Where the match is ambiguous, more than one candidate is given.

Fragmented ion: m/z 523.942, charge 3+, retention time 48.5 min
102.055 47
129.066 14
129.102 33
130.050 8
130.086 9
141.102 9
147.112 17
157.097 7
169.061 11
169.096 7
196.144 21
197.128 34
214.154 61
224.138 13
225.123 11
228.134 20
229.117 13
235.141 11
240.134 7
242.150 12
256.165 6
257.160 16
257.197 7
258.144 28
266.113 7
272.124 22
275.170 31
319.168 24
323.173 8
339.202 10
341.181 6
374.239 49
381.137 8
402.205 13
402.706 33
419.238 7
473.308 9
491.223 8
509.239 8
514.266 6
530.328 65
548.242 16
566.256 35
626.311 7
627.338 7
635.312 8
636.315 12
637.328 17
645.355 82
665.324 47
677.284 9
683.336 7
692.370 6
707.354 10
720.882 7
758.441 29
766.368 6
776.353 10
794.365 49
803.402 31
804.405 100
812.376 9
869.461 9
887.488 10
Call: EGPDKGVELDGVVQK (firm)
Elemental formula: C67H112N18O25
Calculated monoisotopic mass: 1568.8046 Da
Explained intensity: 56%
Bonds covered: 10 of 14
Protein: Starch synthase, chloroplastic/amyloplastic (AXG93_1864s1130, A0A176WRS2)
Residues: 338-352
Fragment matches: 102.055 is a1 | 129.102 is y1-18 | 130.086 is y1-17 | 147.112 is y1 | 157.097 is GV internal | 169.061 is b2-18 | 228.134 is VQ internal | 229.117 is VE internal | 256.165 is GVV internal | 257.160 is y2-18 | 258.144 is y2-17 | 266.113 is b3-18 | 272.124 is DGV internal | 275.170 is y2 | 341.181 is PDK internal | 374.239 is y3 | 381.137 is b4-18 | 473.308 is y4 | 509.239 is b5-18 | 530.328 is y5 | 566.256 is b6-18 | 627.338 is y6-18 | 645.355 is y6 | 665.324 is b7-18 | 683.336 is b7 | 692.370 is y13^2 | 720.882 is y14^2 | 758.441 is y7 | 794.365 is b8-18 | 812.376 is b8 | 869.461 is y8-18 | 887.488 is y8
Likely also present: QIPASEPFR [z=2] - 242.150 is b2 | 339.202 is b3 | 419.238 is y3 | 626.311 is b6 | 635.312 is y5 | 803.402 is y7

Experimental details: The analysed material came from Marchantia polymorpha. Recorded for this sample: run type: fraction series; material: thallus with rhizoids; pooled conditions: Tak-1, Tak-2, Mpfer-1, Mpmri-1; extract: strong cation exchange fractionation; fraction: SCX fraction 5. Proteins were proteolysed with trypsin. How were the spectra acquired? On Q Exactive Plus, using HCD.